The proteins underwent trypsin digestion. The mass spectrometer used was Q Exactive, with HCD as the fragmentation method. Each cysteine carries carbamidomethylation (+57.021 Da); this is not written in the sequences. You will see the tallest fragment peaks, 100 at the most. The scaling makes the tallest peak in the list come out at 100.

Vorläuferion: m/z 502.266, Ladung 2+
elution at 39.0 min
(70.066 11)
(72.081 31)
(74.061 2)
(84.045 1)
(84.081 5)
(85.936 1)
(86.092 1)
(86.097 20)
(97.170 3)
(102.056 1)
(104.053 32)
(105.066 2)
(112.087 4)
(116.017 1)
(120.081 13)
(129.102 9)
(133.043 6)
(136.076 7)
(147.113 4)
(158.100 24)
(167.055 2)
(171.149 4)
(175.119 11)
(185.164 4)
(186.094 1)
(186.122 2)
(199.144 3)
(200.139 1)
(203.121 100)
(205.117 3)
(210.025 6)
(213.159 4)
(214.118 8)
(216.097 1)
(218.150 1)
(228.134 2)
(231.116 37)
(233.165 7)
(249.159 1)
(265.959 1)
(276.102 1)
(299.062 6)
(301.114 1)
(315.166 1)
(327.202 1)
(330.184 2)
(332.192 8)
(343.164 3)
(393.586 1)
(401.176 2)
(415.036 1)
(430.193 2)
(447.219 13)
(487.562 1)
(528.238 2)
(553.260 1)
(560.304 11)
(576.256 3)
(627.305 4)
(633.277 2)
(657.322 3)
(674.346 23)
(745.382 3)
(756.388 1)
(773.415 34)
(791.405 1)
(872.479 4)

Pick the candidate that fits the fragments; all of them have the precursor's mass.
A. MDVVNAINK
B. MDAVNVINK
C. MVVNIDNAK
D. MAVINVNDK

C, i.e. MVVNIDNAK.

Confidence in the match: 99%
Matched peaks:
203.121: a2
231.116: b2
773.415: y7
104.053: M immonium
72.081: V immonium
674.346: y6
86.097: L/I immonium
447.219: y4
560.304: y5
129.102: y1-H2O
332.192: y3
214.118: internal VN
84.081: K-NH3 immonium
147.113: y1
872.479: y8
171.149: internal VV-CO
657.322: y6-NH3
199.144: internal VV
430.193: y4-NH3
186.122: internal VN-CO
330.184: b3
228.134: internal NI
200.139: y2-H2O
756.388: y7-NH3
301.114: internal DNA
218.150: y2
327.202: internal VNI
315.166: y3-NH3